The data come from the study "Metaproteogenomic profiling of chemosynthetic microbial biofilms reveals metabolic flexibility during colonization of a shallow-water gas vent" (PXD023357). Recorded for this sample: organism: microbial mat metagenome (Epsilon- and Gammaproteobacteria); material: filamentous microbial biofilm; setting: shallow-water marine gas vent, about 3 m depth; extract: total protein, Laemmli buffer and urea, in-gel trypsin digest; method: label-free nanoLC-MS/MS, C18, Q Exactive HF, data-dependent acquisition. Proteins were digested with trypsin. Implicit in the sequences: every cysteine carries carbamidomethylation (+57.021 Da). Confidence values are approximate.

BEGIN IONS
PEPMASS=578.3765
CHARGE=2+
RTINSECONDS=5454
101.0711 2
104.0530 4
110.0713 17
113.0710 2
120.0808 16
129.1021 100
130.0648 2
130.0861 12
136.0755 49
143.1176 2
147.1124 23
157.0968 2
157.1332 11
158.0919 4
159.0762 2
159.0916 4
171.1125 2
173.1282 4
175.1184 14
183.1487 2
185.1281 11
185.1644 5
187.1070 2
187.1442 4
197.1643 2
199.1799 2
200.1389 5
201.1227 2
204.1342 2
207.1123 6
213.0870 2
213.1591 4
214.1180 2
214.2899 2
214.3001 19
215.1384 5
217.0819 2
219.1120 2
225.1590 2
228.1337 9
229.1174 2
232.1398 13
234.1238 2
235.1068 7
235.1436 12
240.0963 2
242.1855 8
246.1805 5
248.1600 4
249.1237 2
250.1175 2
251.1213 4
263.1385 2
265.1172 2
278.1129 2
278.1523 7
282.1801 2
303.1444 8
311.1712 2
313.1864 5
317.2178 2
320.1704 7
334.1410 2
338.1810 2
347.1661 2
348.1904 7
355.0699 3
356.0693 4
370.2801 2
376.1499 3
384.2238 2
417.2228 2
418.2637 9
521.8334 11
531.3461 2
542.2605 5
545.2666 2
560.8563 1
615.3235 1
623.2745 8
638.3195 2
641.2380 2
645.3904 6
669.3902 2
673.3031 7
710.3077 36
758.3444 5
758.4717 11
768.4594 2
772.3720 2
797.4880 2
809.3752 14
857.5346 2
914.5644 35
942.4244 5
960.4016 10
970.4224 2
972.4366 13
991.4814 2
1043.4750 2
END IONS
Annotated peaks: 147.1124 y(1) +K; 246.1805 y(2) +V; 317.2178 y(3) +A; 418.2637 y(4) +T; 531.3461 y(5) +I; 645.3904 y(6) +N; 758.4717 y(7) +L; 857.5346 y(8) +V; 914.5644 y(9) +G; 521.8334 y(10) 2+ +K; 242.1855 b(2) +LK; 129.1021 y(1)-H2O; 130.0861 y(1)-NH3; 225.1590 b(2)-NH3; 282.1801 b(3)-NH3
Putative IDs:
1) LKGVLNITAVK, 0.99
PTMs: none | Formula: C53H98N14O14 | Theoretical neutral mass: 1154.7387 Da | Error: -0.2 ppm | Intensity explained: 33% | Order not shown by the fragments: none